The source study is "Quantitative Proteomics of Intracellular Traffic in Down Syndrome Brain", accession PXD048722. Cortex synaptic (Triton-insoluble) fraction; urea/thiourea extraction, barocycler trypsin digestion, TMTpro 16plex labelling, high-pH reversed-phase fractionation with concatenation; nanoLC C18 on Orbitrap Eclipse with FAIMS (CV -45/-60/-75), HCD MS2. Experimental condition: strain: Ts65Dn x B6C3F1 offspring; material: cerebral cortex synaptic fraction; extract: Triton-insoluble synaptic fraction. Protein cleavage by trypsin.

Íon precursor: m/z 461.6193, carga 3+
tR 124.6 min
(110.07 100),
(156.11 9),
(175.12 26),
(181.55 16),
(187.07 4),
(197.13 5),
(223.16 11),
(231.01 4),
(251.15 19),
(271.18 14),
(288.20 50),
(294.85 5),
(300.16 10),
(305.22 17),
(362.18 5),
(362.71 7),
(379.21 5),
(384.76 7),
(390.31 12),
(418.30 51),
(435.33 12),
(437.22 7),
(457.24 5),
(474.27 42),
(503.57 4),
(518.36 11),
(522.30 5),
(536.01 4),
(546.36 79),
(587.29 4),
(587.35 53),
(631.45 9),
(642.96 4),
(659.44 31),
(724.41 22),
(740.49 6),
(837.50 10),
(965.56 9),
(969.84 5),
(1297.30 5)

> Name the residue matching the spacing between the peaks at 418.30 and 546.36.
Observed 128.06, residue mass 128.06, matched to glutamine (Q).

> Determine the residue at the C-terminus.
R, arginine.

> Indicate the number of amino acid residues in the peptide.
A total of 9 residues.

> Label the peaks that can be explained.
{"y1 +R": 175.12, "y2 +I": 288.20, "y4 +GE": 474.27, "y5 +L": 587.35, "y6 +H": 724.41, "y6++": 362.71, "y7 +L": 837.50, "y8 +Q": 965.56, "b1 +[TMTpro]-L": 418.30, "b2 +Q": 546.36, "b3 +L": 659.44, "y2-NH3": 271.18, "y4-NH3": 457.24, "a1": 390.31, "a2": 518.36, "a3": 631.45, "int GE": 187.07, "int LH-CO": 223.16, "int LH": 251.15, "int LGE": 300.16, "int QLH": 379.21, "int HLGE": 437.22, "H immonium": 110.07, "tag ion": 305.22}

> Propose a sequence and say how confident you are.
[TMTpro]-LQLHLGEIR, 0.99

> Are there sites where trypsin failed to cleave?
Missed sites: 0.

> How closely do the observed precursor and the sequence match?
Theoretical m/z = 461.6195, thus error = -0.4 ppm.